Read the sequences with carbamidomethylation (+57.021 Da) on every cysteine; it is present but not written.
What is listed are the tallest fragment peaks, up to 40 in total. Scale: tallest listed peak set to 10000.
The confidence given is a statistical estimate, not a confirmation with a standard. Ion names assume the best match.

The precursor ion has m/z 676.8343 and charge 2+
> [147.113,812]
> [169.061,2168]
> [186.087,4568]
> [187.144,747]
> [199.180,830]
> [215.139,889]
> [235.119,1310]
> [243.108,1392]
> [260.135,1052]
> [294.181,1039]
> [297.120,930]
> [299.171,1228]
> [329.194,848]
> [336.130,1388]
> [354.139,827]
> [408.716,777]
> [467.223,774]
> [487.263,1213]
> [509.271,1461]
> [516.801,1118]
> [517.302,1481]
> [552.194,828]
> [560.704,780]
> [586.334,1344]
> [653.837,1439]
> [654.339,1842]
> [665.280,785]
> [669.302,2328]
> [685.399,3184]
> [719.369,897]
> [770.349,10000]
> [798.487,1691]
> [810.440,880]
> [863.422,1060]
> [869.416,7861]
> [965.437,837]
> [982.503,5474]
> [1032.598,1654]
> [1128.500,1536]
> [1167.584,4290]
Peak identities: y1 147.113, y2 294.181, y5 509.271, y6 669.302, y7 770.349, y8 869.416, y9 982.503, y11 1167.584, b2 186.087, b3 243.108, b2-17 169.061, b4-17 354.139, b5-17 467.223, int. GQL 299.171
Putative peptide: GQGQLVTCSGAFK
Estimated confidence: firm
Not ruled out: none
Mods: only the fixed ones; Monoisotopic mass: 1351.6554 Da; Error: -1.0 ppm; Matched intensity: 59%; Bonds covered: 9 of 12; Protein's organism: Homo sapiens; Order not shown by the fragments: G1-Q2, S9-A11

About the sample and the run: The sample material stems from Homo sapiens. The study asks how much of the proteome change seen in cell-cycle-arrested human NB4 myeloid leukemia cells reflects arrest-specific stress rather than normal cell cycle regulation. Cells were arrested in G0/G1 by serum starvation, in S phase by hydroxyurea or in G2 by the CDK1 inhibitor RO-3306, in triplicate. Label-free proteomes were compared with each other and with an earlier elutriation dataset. Urea lysis, TCEP/iodoacetamide, Lys-C then trypsin digestion, C18 desalting, hSAX fractionation pooled into 4 fractions; nanoLC C18 50 cm, 220 min gradient, Q Exactive Top10 HCD, label-free quantification. Sample conditions: strain: NB4; material: cells; medium: RPMI-1640; method: label-free nanoLC-MS/MS, Q Exactive, Top10 HCD. How were the ions fragmented? By HCD.